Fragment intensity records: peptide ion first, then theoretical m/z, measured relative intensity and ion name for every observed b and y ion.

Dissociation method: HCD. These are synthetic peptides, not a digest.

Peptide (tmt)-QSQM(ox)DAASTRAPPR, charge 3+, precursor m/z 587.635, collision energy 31
-----
175.119(7) <y1>
358.229(7) <b1>
369.224(7) <y3>
440.262(7) <y4>
463.762(100) <y9²⁺>
573.319(13) <b3>
835.382(20) <b5>
-----

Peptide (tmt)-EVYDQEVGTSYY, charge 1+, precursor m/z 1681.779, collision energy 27
-----
359.213(8) <b1>
458.281(13) <b2>
621.345(15) <b3>
689.314(2) <y6>
736.371(79) <b4>
864.430(28) <b5>
993.473(83) <b6>
1092.541(100) <b7>
1149.562(33) <b8>
1250.610(47) <b9>
1323.574(1) <y11>
1337.642(33) <b10>
1500.706(32) <b11>
-----

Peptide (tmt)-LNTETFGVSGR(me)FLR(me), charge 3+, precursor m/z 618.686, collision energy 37
-----
189.135(100) <y1>
302.219(7) <y2>
338.716(4) <y5²⁺>
343.254(26) <b1>
449.287(14) <y3>
457.297(18) <b2>
460.277(5) <y8²⁺>
533.811(6) <y9²⁺>
558.345(28) <b3>
584.335(18) <y10²⁺>
687.387(51) <b4>
699.380(8) <y12²⁺>
703.385(6) <b11²⁺>
756.402(16) <y13²⁺>
776.920(6) <b12²⁺>
788.435(42) <b5>
833.462(10) <b13²⁺>
935.504(5) <b6>
992.525(28) <b7>
-----

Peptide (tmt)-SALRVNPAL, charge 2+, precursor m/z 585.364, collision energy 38
-----
132.102(5) <y1>
203.139(12) <y2>
300.192(100) <y3>
317.202(25) <b1>
329.216(59) <b4²⁺>
378.750(9) <b5²⁺>
388.239(33) <b2>
391.748(3) <y7²⁺>
414.235(11) <y4>
427.266(32) <y8²⁺>
435.772(88) <b6²⁺>
484.298(50) <b7²⁺>
501.323(35) <b3>
519.817(85) <b8²⁺>
657.424(7) <b4>
669.404(5) <y6>
756.493(5) <b5>
782.488(7) <y7>
853.525(92) <y8>
870.536(11) <b6>
1038.626(1) <b8>
-----

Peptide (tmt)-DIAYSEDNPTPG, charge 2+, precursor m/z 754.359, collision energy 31
-----
173.092(100) <y2>
274.140(2) <y3>
345.197(6) <b1>
371.193(3) <y4>
458.281(9) <b2>
529.318(20) <b3>
692.382(28) <b4>
779.414(12) <b5>
908.456(11) <b6>
1023.483(30) <b7>
1137.526(40) <b8>
1234.579(2) <b9>
1335.627(11) <b10>
-----

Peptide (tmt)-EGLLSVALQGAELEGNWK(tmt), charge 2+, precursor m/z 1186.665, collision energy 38
-----
359.213(40) <b1>
376.276(70) <y1>
416.234(48) <b2>
529.318(100) <b3>
562.355(48) <y2>
642.402(70) <b4>
676.398(17) <y3>
729.434(81) <b5>
733.419(56) <y4>
828.503(44) <b6>
862.462(21) <y5>
899.540(60) <b7>
975.546(17) <y6>
1012.624(22) <b8>
1104.589(10) <y7>
1140.683(12) <b9>
1175.626(6) <y8>
1197.704(5) <b10>
1232.647(23) <y9>
1268.741(6) <b11>
1360.706(9) <y10>
1397.784(5) <b12>
1473.790(7) <y11>
1510.868(2) <b13>
1544.827(9) <y12>
1639.910(2) <b14>
1643.895(2) <y13>
1730.927(3) <y14>
1844.011(1) <y15>
-----

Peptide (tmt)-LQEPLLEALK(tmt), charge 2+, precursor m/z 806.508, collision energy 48
-----
343.254(100) <b1>
376.276(50) <y1>
471.313(77) <b2>
489.360(21) <y2>
560.397(22) <y3>
571.355(2) <y8²⁺>
600.355(44) <b3>
689.440(10) <y4>
697.408(17) <b4>
802.524(7) <y5>
810.492(16) <b5>
915.608(2) <y6>
923.576(6) <b6>
1012.660(7) <y7>
1052.619(5) <b7>
1123.656(2) <b8>
-----

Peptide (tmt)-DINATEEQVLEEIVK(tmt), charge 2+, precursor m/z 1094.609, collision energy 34
-----
345.197(52) <b1>
376.276(100) <y1>
458.281(36) <b2>
475.344(48) <y2>
572.324(36) <b3>
588.428(31) <y3>
643.361(39) <b4>
717.471(28) <y4>
744.409(21) <b5>
846.513(22) <y5>
873.452(31) <b6>
959.597(32) <y6>
1002.494(24) <b7>
1058.666(17) <y7>
1130.553(40) <b8>
1186.724(18) <y8>
1229.621(46) <b9>
1315.767(15) <y9>
1342.705(24) <b10>
1471.748(11) <b11>
1545.857(15) <y11>
1600.790(18) <b12>
1713.874(10) <b13>
-----

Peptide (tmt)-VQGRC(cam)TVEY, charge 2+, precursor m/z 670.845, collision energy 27
-----
182.081(8) <y1>
311.124(4) <y2>
329.239(24) <b1>
335.714(9) <b4²⁺>
415.729(8) <b5²⁺>
457.297(11) <b2>
466.253(15) <b6²⁺>
514.319(3) <b3>
515.787(16) <b7²⁺>
580.308(100) <b8²⁺>
884.393(12) <y7>
1012.452(35) <y8>
1030.567(6) <b7>
1159.609(3) <b8>
-----

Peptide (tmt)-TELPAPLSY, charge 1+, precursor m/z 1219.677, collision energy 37
-----
269.113(4) <y2>
331.218(14) <b1>
382.197(1) <y3>
460.260(100) <b2>
479.250(10) <y4>
550.287(1) <y5>
573.345(46) <b3>
647.340(2) <y6>
670.397(17) <b4>
741.434(15) <b5>
951.571(1) <b7>
-----

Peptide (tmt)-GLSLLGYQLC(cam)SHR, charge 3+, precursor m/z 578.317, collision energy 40
-----
175.119(66) <y1>
280.124(3) <y4²⁺>
287.192(7) <b1>
312.178(9) <y2>
399.210(16) <y3>
400.276(36) <b2>
487.308(97) <b3>
559.241(36) <y4>
600.392(100) <b4>
672.325(37) <y5>
713.476(27) <b5>
770.497(61) <b6>
800.383(26) <y6>
933.561(7) <b7>
963.447(7) <y7>
1020.468(20) <y8>
1133.552(3) <y9>
-----

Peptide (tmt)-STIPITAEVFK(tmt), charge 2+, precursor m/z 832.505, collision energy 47
-----
317.202(73) <b1>
376.276(27) <y1>
418.250(100) <b2>
523.344(18) <y2>
531.334(29) <b3>
622.413(6) <y3>
628.387(2) <b4>
741.471(3) <b5>
751.455(2) <y4>
822.492(3) <y5>
842.518(1) <b6>
923.540(2) <y6>
1133.677(2) <y8>
-----